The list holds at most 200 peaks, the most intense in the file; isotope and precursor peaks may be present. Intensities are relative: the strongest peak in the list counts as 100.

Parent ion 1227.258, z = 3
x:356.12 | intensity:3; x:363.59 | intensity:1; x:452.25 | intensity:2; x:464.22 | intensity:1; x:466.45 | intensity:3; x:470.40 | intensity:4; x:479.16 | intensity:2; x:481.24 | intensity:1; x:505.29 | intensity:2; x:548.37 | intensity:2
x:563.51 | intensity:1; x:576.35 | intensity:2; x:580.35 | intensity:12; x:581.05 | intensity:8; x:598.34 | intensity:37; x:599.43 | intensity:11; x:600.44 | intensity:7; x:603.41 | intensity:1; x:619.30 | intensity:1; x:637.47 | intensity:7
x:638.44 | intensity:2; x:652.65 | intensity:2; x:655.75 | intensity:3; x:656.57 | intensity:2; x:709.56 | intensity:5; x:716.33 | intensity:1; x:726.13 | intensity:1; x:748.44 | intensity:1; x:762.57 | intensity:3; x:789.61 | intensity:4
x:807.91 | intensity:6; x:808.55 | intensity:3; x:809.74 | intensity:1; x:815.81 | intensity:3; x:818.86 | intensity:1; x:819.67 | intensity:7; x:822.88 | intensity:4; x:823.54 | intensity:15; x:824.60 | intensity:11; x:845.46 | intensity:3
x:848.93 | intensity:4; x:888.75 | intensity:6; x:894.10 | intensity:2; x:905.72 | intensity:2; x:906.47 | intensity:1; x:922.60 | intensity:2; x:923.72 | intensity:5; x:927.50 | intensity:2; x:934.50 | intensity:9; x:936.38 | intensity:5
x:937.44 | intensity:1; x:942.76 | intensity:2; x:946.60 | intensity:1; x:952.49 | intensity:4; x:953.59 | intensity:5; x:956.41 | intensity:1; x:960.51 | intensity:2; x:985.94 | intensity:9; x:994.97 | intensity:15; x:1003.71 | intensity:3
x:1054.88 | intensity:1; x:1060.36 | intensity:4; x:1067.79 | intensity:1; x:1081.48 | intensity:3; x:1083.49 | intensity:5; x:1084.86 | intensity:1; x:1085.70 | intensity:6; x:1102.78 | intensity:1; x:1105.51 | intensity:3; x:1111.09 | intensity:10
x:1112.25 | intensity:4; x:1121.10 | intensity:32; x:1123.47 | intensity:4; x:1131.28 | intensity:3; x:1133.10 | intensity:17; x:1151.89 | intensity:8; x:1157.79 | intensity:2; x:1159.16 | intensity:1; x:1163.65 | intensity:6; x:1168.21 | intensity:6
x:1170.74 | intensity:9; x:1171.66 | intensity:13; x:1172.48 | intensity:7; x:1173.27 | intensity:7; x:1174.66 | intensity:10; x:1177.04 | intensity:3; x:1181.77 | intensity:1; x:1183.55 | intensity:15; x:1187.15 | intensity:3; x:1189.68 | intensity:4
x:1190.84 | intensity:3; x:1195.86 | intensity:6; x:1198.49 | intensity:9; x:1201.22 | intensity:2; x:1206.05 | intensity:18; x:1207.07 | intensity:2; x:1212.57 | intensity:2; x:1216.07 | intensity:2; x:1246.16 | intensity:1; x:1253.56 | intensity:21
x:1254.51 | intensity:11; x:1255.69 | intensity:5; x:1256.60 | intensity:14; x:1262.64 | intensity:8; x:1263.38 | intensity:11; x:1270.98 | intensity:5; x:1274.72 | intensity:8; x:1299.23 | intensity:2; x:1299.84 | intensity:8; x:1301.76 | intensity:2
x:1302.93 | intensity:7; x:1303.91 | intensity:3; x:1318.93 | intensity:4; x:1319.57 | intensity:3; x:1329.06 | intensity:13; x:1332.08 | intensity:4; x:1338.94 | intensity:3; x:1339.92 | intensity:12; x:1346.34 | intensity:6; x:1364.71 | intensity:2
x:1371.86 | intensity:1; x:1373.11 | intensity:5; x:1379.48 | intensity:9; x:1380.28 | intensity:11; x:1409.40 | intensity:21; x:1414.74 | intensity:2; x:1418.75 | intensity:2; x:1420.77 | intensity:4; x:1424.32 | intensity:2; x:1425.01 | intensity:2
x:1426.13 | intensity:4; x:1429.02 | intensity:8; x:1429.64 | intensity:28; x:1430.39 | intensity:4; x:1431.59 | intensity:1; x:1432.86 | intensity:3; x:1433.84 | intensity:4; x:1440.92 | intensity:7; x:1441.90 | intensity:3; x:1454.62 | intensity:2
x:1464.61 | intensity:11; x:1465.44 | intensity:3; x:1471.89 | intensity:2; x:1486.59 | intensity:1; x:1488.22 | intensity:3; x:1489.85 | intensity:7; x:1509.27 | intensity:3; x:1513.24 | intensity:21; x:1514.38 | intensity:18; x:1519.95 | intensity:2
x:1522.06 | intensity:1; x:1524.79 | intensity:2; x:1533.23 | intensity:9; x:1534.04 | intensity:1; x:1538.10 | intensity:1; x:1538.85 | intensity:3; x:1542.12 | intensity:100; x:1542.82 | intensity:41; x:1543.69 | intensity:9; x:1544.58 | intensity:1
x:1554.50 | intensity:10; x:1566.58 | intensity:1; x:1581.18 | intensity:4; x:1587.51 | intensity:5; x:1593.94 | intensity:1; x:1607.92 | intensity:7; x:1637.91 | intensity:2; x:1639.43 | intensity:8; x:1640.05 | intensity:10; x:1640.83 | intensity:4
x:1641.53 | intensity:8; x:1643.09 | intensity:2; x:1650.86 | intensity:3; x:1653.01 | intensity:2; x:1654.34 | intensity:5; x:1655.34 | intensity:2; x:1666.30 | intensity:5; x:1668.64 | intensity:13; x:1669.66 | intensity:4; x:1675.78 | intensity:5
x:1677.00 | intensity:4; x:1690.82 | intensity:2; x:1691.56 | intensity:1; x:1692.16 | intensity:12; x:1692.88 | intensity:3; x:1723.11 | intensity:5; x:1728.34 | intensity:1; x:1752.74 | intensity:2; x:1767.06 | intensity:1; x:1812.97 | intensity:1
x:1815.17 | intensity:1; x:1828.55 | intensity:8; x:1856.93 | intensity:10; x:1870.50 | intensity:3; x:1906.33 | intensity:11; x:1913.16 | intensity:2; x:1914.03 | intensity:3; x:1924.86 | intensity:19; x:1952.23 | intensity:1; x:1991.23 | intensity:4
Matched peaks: 823.54 -> y(7); 1170.74 -> y(10) +SFL; 1432.86 -> y(12) +DF; 994.97 -> y(18)^2; 1274.72 -> y(25)^2; 1464.61 -> y(29)^2; 1513.24 -> y(30)^2 +P; 1640.05 -> y(33)^2 +PVG; 1668.64 -> y(34)^2 +G; 1189.68 -> b(14); 1429.64 -> b(31)^2; 1171.66 -> b(14)-18; 934.50 -> b(22)-18^2; 580.35 -> b(7)-18 or y(5)-18; 598.34 -> y(5) or b(7); 1542.12 -> y(31)^2 or b(33)^2; 1172.48 -> b(14)-18+i; 1190.84 -> b(14)+i
Possible sequences: {"TGDAGPVGPP[Oxidation]GPP[Oxidation]GPPGPPGPPSAGFDFSFLPQPPQEK": "15%", "TGDAGPVGPP[Oxidation]GPPGPP[Oxidation]GPPGPPSAGFDFSFLPQPPQEK": "10%", "TGDAGPVGPPGPP[Oxidation]GPP[Oxidation]GPPGPPSAGFDFSFLPQPPQEK": "5%"}
The doubt is over which residue is modified.

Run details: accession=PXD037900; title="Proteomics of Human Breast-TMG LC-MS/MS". Sample details: organism: Homo sapiens; material: decellularized breast tissue extracellular matrix; method: nanoLC-MS/MS, LTQ-Orbitrap Elite. The protein sample was treated with trypsin for digestion. Fragmented using CID. Low-resolution MS/MS; allow 0.5 m/z on fragment masses.